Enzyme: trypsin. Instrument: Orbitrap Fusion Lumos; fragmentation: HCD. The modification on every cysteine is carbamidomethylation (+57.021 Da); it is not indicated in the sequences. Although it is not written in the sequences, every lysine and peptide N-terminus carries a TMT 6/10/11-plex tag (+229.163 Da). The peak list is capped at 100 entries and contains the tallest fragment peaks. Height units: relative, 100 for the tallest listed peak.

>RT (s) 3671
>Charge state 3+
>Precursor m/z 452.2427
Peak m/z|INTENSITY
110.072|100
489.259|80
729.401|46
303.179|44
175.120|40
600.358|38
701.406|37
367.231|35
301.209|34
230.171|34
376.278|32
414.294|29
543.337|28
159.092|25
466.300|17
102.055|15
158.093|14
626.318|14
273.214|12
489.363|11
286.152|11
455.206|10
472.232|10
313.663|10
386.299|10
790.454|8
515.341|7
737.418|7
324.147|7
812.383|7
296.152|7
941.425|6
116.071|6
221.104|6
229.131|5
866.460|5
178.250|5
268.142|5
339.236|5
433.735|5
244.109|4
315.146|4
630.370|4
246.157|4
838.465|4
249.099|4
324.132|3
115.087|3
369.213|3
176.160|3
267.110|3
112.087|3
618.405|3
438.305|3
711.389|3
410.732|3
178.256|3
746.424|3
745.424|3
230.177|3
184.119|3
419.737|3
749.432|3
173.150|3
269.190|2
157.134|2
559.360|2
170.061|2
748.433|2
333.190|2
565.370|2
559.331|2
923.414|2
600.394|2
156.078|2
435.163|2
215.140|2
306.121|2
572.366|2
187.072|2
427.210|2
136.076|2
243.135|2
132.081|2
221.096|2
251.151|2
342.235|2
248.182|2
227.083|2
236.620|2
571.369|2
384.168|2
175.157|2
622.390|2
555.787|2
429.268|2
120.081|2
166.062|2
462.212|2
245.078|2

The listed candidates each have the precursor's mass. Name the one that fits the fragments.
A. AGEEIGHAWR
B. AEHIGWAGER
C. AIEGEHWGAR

It's C: AIEGEHWGAR.

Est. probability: 0.99
What each peak is: 175.120 y1; 246.157 y2; 303.179 y3; 489.259 y4; 626.318 y5; 313.663 y5^2; 812.383 y7; 941.425 y8; 301.209 b1; 414.294 b2; 543.337 b3; 600.358 b4; 729.401 b5; 866.460 b6; 433.735 b6^2; 158.093 y1-NH3; 229.131 y2-NH3; 286.152 y3-NH3; 472.232 y4-NH3; 236.620 y4-NH3^2; 923.414 y8-H2O; 462.212 y8-H2O^2; 711.389 b5-H2O; 273.214 a1; 386.299 a2; 515.341 a3; 572.366 a4; 701.406 a5; 838.465 a6; 187.072 int. EG; 215.140 int. IE-CO; 243.135 int. IE; 244.109 int. WG; 249.099 int. EH-H2O; 267.110 int. EH; 296.152 int. HW-CO; 306.121 int. GEH-H2O; 315.146 int. WGA; 324.132 int. GEH; 324.147 int. HW; 102.055 Imm-E; 110.072 Imm-H; 112.087 Imm-R-NH3; 159.092 Imm-W; 230.171 tag ion